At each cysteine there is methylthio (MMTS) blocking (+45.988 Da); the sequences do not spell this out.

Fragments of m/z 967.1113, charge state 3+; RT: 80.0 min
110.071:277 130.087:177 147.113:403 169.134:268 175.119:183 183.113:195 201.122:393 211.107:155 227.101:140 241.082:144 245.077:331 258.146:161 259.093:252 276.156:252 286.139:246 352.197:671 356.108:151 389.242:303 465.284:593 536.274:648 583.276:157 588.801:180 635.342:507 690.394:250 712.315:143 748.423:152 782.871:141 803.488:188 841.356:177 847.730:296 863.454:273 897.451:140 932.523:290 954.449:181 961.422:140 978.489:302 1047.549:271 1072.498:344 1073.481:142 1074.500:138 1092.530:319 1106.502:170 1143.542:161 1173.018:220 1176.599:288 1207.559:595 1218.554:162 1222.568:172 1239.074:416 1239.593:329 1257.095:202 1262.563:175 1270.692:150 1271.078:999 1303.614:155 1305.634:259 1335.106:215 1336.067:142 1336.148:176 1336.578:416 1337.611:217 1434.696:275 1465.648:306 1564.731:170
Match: ITHIPGALEDEEEEEDNDDIVM(ox)LEK
Assignment confidence: 99%
Chemical formula: C121H191N29O51S
Monoisotopic mass: 2898.2964 Da
Intensity explained: 56%
Cleavages seen: 20 of 24
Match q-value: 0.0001
From protein: Lon protease homolog 2, peroxisomal (Lonp2, Q3MIB4)
Residues: 251-275
Protein's organism: Rattus norvegicus
Annotation:
110.071 imm. H
130.087 y1-17
147.113 y1
241.082 int(EE-18)
245.077 int(ED)
258.146 y2-18
259.093 int(EE)
276.156 y2
352.197 b3
389.242 y3
465.284 b4
536.274 y4
583.276 int(PGALED)
588.801 b11^2
635.342 y5
690.394 b7
748.423 y6
803.488 b8
863.454 y7
932.523 b9
961.422 b17^2
978.489 y8
1047.549 b10
1074.500 y9-18
1092.530 y9
1176.599 b11
1207.559 y10
1305.634 b12
1336.578 y11
1434.696 b13
1465.648 y12

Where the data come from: organism=Rattus norvegicus. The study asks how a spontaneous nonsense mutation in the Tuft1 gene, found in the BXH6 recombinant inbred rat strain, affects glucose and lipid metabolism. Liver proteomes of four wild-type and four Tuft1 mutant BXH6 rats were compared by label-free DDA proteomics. Experimental condition: strain: BXH6 recombinant inbred; material: liver; genotype: Tuft1 nonsense mutant. Proteins were cut into peptides with trypsin. Recorded with HCD fragmentation (instrument: Orbitrap Exploris 480).